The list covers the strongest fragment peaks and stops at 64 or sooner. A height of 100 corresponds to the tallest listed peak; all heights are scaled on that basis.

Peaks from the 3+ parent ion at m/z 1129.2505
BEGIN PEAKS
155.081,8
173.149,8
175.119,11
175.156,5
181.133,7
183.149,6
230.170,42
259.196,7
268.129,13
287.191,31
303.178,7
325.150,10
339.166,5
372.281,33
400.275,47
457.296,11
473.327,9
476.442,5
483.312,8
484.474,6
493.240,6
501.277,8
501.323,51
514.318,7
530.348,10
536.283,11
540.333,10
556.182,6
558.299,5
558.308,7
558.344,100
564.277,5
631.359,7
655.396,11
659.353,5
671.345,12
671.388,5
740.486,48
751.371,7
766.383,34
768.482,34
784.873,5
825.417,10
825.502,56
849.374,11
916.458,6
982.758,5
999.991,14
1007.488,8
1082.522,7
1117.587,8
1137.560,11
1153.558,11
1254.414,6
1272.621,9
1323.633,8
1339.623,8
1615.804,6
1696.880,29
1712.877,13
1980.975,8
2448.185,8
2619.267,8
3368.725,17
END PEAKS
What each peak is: y1+ = 175.119 | y3+ = 303.178 | y5+ = 501.277 | y6+ = 558.299 | y7+ = 671.345 | y9+ = 825.417 | y12+ = 1082.522 | y13+ = 1153.558 | y15+ = 1339.623 | y16+ = 1696.880 | y25+ = 2448.185 | b1+ = 287.191 | b2+ = 400.275 | b3+ = 501.323 | b4+ = 558.344 | b5+ = 655.396 | b6+ = 768.482 | b7+ = 825.502 | y8-NH3+ = 751.371 | y11-H2O+ = 1007.488 | y26-NH3++ = 1272.621 | b3-H2O+ = 483.312 | b4-H2O+ = 540.333 | a1+ = 259.196 | a2+ = 372.281 | a3+ = 473.327 | a4+ = 530.348 | a6+ = 740.486 | int(GP) = 155.081 | int(P[Oxidation]GP) = 268.129 | int(GPP[Oxidation]G) = 325.150 | int(P[Oxidation]GPA) = 339.166 | int(DK[TMT6plex]GE) = 659.353 | cleaved tag = 230.170
Rank 1: [TMT6plex]-GLTGPIGP[Oxidation]P[Oxidation]GPAGAP[Oxidation]GDK[TMT6plex]GEAGP[Oxidation]SGPP[Oxidation]GPTGAR
Conf.: 50%
Could also be: [TMT6plex]-GLTGPIGPP[Oxidation]GP[Oxidation]AGAP[Oxidation]GDK[TMT6plex]GEAGP[Oxidation]SGPP[Oxidation]GPTGAR [15%]

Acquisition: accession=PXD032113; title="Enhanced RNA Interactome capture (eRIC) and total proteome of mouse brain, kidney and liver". The sample was taken from Mus musculus. Experimental condition: strain: C57BL/6J; genotype: wild type. Proteolysis: trypsin. These spectra were measured on Orbitrap Fusion Lumos.